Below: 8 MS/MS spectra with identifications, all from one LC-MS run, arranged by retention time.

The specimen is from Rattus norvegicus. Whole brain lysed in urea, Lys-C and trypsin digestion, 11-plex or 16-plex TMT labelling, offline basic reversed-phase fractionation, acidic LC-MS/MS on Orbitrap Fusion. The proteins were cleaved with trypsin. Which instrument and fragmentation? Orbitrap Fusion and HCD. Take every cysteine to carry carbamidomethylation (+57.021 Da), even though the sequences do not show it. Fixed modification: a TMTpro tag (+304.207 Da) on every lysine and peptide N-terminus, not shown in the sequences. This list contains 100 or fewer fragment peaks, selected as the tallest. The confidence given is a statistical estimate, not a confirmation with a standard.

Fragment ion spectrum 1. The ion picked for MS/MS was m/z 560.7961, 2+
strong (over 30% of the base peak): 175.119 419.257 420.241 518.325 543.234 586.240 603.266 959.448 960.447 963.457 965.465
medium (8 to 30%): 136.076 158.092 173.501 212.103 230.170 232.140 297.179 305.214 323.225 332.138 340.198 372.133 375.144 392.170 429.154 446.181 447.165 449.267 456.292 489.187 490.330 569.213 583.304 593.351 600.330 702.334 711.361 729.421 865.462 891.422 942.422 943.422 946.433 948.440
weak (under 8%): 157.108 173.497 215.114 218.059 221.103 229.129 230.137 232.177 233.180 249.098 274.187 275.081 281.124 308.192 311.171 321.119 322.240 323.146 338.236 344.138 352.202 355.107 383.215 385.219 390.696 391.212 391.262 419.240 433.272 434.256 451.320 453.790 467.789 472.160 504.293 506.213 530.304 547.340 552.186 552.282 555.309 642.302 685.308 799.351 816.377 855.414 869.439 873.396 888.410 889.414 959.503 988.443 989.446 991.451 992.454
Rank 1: NVPNCGR (near certain, 99%)
Bond coverage: 6 of 6
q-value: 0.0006
Precursor neutral mass: 1119.578 Da
Order not fixed by the main ion series: none
What each peak is: y1-18 at 157.108 | y1-17 at 158.092 | y1 at 175.119 | y2-17 at 215.114 | y2 at 232.140 | whole tag at 305.214 | internal-VPN at 311.171 | internal-PNC at 372.133 | y3-17 at 375.144 | a1 at 391.262 | y3 at 392.170 | b1 at 419.257 | internal-PNCG at 429.154 | y4-17 at 489.187 | a2 at 490.330 | y4 at 506.213 | b2 at 518.325 | parent-17(2+) at 552.282 | y5-17 at 586.240 | y5 at 603.266 | y6-17 at 685.308 | y6 at 702.334 | b4 at 729.421

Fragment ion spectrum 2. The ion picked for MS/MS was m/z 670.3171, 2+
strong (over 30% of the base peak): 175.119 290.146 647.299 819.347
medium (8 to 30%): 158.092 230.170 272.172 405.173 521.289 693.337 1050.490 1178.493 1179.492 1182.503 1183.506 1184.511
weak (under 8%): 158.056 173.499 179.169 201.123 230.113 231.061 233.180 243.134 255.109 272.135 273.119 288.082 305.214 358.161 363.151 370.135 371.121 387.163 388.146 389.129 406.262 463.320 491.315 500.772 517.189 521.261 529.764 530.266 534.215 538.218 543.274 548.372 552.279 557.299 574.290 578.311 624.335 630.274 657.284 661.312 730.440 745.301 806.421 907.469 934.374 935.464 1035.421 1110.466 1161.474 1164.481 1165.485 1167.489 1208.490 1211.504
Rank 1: TDGDIEDDR (near certain, 99%)
Bond coverage: 8 of 8
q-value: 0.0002
Precursor neutral mass: 1338.620 Da
Order not fixed by the main ion series: none
What each peak is: y1-17 at 158.092 | y1 at 175.119 | internal-DD at 231.061 | internal-IE at 243.134 | y2-18 at 272.135 | y2-17 at 273.119 | internal-DGD at 288.082 | y2 at 290.146 | whole tag at 305.214 | internal-DIE at 358.161 | y3-18 at 387.163 | y3-17 at 388.146 | y3 at 405.173 | b1 at 406.262 | y4-17 at 517.189 | b2 at 521.289 | y4 at 534.215 | b3 at 578.311 | y5-17 at 630.274 | y5 at 647.299 | parent-18(2+) at 661.312 | b4 at 693.337 | y6-17 at 745.301 | b5 at 806.421 | y7 at 819.347 | a6 at 907.469 | y8 at 934.374 | b6 at 935.464 | b7 at 1050.490

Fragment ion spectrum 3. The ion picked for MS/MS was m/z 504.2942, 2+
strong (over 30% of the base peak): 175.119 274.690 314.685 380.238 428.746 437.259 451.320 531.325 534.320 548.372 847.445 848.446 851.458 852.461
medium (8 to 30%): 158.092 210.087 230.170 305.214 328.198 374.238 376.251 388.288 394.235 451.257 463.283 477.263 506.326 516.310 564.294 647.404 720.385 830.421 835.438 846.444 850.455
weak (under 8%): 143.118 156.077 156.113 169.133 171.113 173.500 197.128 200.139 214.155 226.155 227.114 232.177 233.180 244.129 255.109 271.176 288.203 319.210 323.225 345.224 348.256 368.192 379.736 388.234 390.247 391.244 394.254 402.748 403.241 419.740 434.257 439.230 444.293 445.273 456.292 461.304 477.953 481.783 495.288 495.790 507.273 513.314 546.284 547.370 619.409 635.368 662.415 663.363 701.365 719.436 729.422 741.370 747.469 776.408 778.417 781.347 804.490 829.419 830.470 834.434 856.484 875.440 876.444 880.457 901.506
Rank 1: GDSVGLR (near certain, 99%)
Bond coverage: 5 of 6
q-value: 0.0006
Precursor neutral mass: 1006.574 Da
Order not fixed by the main ion series: G1-D2
What each peak is: y1-17 at 158.092 | y1 at 175.119 | y2-17 at 271.176 | y2 at 288.203 | whole tag at 305.214 | y3-17 at 328.198 | y3 at 345.224 | y4 at 444.293 | b2 at 477.263 | parent-18(2+) at 495.288 | y5-18 at 513.314 | y5 at 531.325 | b3-18 at 546.284 | b3 at 564.294 | a4 at 635.368 | b4 at 663.363 | b5 at 720.385

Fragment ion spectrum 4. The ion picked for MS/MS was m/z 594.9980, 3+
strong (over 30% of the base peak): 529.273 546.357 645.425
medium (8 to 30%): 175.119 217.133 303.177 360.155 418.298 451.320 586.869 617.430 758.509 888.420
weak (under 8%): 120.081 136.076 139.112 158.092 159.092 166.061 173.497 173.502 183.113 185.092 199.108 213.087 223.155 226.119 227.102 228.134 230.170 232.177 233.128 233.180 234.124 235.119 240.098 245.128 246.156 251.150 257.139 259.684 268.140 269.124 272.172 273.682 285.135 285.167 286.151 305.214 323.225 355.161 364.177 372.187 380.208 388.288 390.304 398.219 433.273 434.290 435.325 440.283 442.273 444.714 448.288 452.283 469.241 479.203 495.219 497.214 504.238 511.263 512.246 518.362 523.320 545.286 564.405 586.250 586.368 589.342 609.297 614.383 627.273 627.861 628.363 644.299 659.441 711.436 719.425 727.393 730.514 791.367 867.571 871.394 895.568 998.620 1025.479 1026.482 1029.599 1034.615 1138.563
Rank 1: LQVLHPFDPEQR (near certain, 99%)
Bond coverage: 10 of 11
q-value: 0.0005
Precursor neutral mass: 1781.972 Da
Order not fixed by the main ion series: P9-E10
What each peak is: imm(F) at 120.081 | y1-17 at 158.092 | y1 at 175.119 | internal-DP-28 at 185.092 | internal-PE-28 at 199.108 | internal-DP at 213.087 | internal-PF-28 at 217.133 | internal-LH-28 at 223.155 | internal-PE at 227.102 | internal-QV at 228.134 | internal-HP at 235.119 | internal-PF at 245.128 | internal-LH at 251.150 | y2-18 at 285.167 | y2-17 at 286.151 | y2 at 303.177 | whole tag at 305.214 | internal-PEQ at 355.161 | internal-PFD at 360.155 | a1 at 390.304 | b1 at 418.298 | y7(2+) at 444.714 | b5(2+) at 448.288 | internal-HPFD at 497.214 | y8-18(2+) at 504.238 | y4-18 at 511.263 | y4-17 at 512.246 | a2 at 518.362 | y4 at 529.273 | b2 at 546.357 | internal-PFDPE at 586.250 | a3 at 617.430 | y5-17 at 627.273 | b8(2+) at 627.861 | b8(2+) isotope at 628.363 | y5 at 644.299 | b3 at 645.425 | a4 at 730.514 | b4 at 758.509 | y6 at 791.367 | a5 at 867.571 | y7-17 at 871.394 | y7 at 888.420 | b5 at 895.568 | y8 at 1025.479 | y8 isotope at 1026.482 | y9 at 1138.563

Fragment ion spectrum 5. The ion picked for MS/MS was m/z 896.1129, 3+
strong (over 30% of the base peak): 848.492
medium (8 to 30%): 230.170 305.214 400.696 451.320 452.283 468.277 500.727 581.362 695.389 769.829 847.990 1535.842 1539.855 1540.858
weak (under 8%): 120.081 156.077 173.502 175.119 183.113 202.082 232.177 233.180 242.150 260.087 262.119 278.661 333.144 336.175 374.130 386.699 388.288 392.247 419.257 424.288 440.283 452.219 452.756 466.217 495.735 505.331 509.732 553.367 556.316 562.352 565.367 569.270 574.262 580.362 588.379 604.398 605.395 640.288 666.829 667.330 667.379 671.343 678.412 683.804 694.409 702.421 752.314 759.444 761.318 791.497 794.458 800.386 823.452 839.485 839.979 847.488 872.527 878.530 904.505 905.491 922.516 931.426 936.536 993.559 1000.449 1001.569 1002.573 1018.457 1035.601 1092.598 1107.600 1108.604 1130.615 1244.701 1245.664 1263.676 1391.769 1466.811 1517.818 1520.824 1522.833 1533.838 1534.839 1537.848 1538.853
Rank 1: NHDEMSFNSGDIIQVDEK (near certain, 99%)
Bond coverage: 15 of 17
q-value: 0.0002
Precursor neutral mass: 2685.317 Da
Order not fixed by the main ion series: F7-N8, G10-D11
What each peak is: imm(F) at 120.081 | internal-SGD at 260.087 | b2(2+) at 278.661 | whole tag at 305.214 | b3(2+) at 336.175 | internal-NSGD at 374.130 | b4(2+) at 400.696 | b1 at 419.257 | y1 at 451.320 | y5-18(2+) at 452.756 | b5(2+) at 466.217 | b6-18(2+) at 500.727 | b6(2+) at 509.732 | b2 at 556.316 | y2-18 at 562.352 | b7-18(2+) at 574.262 | y2 at 580.362 | b8(2+) at 640.288 | b3 at 671.343 | b9(2+) at 683.804 | y3 at 695.389 | b11-17(2+) at 761.318 | b11(2+) at 769.829 | y4 at 794.458 | b4 at 800.386 | y5-18 at 904.505 | y5-17 at 905.491 | y5 at 922.516 | b5 at 931.426 | b6-18 at 1000.449 | b6 at 1018.457 | y6 at 1035.601

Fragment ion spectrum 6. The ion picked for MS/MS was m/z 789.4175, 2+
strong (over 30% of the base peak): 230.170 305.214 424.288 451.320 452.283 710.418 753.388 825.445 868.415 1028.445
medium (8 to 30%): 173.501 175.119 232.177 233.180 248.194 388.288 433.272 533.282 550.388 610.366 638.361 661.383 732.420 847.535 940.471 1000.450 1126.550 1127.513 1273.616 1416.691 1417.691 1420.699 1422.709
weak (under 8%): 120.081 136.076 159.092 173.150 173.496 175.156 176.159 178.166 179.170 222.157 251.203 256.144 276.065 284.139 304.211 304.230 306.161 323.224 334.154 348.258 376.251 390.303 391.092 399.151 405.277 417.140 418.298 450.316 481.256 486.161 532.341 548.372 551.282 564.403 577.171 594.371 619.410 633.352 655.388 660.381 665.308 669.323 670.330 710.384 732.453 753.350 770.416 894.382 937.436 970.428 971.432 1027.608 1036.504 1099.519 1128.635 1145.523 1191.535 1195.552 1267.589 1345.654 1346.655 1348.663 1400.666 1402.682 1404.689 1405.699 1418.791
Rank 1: FWDDCVK (near certain, 99%)
Bond coverage: 6 of 6
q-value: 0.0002
Precursor neutral mass: 1576.820 Da
Order not fixed by the main ion series: none
What each peak is: imm(F) at 120.081 | imm(W) at 159.092 | internal-DC at 276.065 | whole tag at 305.214 | internal-DDC at 391.092 | internal-WDD at 417.140 | a1 at 424.288 | y1 at 451.320 | b1 at 452.283 | y2 at 550.388 | internal-WDDC at 577.171 | a2 at 610.366 | b2 at 638.361 | y3 at 710.418 | b3 at 753.388 | y4 at 825.445 | b4 at 868.415 | y5 at 940.471 | a5 at 1000.450 | b5 at 1028.445 | a6 at 1099.519 | y6 at 1126.550 | b6 at 1127.513

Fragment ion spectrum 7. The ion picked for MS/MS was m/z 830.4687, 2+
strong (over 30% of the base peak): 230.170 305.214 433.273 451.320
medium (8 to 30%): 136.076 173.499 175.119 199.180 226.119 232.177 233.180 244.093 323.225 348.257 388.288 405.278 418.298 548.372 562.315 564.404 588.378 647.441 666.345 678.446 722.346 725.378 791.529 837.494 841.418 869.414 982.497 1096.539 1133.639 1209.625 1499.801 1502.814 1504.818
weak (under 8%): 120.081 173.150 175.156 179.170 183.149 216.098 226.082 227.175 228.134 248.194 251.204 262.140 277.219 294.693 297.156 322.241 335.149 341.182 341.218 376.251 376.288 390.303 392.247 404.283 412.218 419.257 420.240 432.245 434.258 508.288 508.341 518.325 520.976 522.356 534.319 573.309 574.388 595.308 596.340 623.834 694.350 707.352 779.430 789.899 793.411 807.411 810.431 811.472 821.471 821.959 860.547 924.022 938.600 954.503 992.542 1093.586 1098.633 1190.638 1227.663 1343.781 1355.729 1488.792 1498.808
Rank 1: QECFLNLK (near certain, 99%)
Bond coverage: 7 of 7
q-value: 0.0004
Precursor neutral mass: 1658.923 Da
Order not fixed by the main ion series: none
What each peak is: imm(F) at 120.081 | whole tag at 305.214 | internal-LNL at 341.218 | a1 at 405.278 | b1 at 433.273 | y1 at 451.320 | a2 at 534.319 | b2 at 562.315 | y2 at 564.404 | y3 at 678.446 | a3 at 694.350 | b3 at 722.346 | y4 at 791.529 | parent-18(2+) at 821.471 | parent-17(2+) at 821.959 | a4 at 841.418 | b4 at 869.414 | y5 at 938.600 | a5 at 954.503 | b5 at 982.497 | b6 at 1096.539 | y6 at 1098.633 | b7 at 1209.625 | y7 at 1227.663

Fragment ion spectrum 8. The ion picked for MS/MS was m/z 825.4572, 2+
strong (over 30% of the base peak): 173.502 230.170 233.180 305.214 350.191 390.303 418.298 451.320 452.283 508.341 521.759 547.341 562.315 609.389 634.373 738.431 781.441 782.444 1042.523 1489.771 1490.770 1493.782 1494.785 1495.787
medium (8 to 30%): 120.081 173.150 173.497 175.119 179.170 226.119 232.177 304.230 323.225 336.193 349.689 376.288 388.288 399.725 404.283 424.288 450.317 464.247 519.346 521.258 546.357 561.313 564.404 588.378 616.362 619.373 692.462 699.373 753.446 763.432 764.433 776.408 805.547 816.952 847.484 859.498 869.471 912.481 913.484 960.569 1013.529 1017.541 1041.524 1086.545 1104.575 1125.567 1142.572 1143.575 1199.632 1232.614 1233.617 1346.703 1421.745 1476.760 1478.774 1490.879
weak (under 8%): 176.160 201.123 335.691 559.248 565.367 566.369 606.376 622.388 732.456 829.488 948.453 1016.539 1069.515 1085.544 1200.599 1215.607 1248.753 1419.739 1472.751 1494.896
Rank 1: LESFMETGK (near certain, 99%)
Bond coverage: 8 of 8
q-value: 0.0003
Precursor neutral mass: 1648.900 Da
Order not fixed by the main ion series: none
What each peak is: imm(F) at 120.081 | whole tag at 305.214 | a1 at 390.303 | b1 at 418.298 | y1 at 451.320 | y2 at 508.341 | a2 at 519.346 | b2 at 547.341 | a3 at 606.376 | y3 at 609.389 | b3-18 at 616.362 | b3 at 634.373 | y4 at 738.431 | a4 at 753.446 | b4-18 at 763.432 | b4 at 781.441 | y5 at 869.471 | b5 at 912.481 | b5 isotope at 913.484 | a6 at 1013.529 | y6 at 1016.539 | b6 at 1041.524 | y7-17 at 1086.545 | b7 at 1142.572 | b7 isotope at 1143.575 | y8 at 1232.614